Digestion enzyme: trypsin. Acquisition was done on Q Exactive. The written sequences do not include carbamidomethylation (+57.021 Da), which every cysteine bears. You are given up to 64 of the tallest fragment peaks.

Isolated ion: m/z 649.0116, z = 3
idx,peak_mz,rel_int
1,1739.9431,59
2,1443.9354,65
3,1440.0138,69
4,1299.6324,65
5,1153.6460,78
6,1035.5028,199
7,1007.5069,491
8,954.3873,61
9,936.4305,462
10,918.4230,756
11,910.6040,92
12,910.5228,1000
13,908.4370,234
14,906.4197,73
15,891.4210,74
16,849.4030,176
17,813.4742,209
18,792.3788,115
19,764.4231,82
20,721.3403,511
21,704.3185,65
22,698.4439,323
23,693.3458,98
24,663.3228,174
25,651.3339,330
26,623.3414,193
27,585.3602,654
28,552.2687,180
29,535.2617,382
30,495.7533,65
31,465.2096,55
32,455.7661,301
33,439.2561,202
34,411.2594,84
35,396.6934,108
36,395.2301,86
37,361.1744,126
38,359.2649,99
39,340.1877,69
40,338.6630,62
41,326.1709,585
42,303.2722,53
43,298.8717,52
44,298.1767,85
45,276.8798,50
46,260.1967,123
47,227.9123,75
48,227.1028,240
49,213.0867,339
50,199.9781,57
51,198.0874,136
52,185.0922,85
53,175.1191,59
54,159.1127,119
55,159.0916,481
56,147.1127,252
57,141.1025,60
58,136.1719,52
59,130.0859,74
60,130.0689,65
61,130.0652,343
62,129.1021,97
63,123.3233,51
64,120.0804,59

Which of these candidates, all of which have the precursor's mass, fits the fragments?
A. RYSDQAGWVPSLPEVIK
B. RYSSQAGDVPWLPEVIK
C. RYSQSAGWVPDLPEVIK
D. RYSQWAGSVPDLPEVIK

Option D: RYSQWAGSVPDLPEVIK. b and y ions with a match: 6 for A, 5 for B, 11 for C and 17 for D.

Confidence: almost certain, 99%
Ions assigned:
129.1021 → y1-H2O
130.0859 → y1-NH3
147.1127 → y1
159.0916 → Imm-W
185.0922 → int. PD-CO
213.0867 → int. PD
227.1028 → int. PE
260.1967 → y2
326.1709 → int. PDL
340.1877 → int. LPE
359.2649 → y3
361.1744 → b5²⁺
396.6934 → b6²⁺
439.2561 → int. LPEV
455.7661 → y8²⁺
535.2617 → b4
552.2687 → int. PDLPE
585.3602 → y5
651.3339 → int. PDLPEV
693.3458 → a5
698.4439 → y6
704.3185 → b5-NH3
721.3403 → b5
792.3788 → b6
813.4742 → y7
849.4030 → b7
908.4370 → a8
910.5228 → y8
918.4230 → b8-H2O
936.4305 → b8
1007.5069 → a9
1035.5028 → b9
1153.6460 → y11